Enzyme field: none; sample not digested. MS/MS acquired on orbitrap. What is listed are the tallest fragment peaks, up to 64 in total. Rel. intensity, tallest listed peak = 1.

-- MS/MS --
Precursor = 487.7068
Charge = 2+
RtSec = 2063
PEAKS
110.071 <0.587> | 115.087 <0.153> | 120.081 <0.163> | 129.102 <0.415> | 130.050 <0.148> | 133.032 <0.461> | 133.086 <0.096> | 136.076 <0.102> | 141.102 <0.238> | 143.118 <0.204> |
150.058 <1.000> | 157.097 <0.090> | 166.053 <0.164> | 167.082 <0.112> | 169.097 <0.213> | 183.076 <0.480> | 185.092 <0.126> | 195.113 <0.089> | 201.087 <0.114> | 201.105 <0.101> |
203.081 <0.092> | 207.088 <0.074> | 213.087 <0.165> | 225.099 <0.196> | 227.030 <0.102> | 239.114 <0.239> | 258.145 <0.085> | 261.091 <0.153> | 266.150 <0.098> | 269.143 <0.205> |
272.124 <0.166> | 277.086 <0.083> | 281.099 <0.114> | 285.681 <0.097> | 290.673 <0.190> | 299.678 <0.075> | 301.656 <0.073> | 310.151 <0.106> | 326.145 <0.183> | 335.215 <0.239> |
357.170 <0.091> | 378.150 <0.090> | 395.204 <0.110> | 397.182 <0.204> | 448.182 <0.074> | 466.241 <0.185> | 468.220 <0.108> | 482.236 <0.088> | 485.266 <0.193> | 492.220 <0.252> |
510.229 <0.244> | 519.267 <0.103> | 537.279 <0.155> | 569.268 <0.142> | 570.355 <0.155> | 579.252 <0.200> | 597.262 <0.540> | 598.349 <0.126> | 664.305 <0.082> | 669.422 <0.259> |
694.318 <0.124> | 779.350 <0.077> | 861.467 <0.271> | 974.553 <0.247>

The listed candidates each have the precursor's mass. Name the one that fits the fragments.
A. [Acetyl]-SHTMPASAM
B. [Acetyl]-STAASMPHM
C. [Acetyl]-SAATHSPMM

The answer is C, [Acetyl]-SAATHSPMM. In terms of matched b and y ions, the counts are 2 for A, 2 for B and 9 for C.

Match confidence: very high
Explained peaks: 150.058 [y1]; 281.099 [y2]; 378.150 [y3]; 130.050 [b1]; 201.087 [b2]; 272.124 [b3]; 510.229 [b5]; 597.262 [b6]; 694.318 [b7]; 183.076 [b2-H2O]; 492.220 [b5-H2O]; 579.252 [b6-H2O]; 482.236 [a5]; 569.268 [a6]; 310.151 [internal ATH]; 326.145 [internal THS]; 397.182 [internal ATHS]; 110.071 [Imm-H]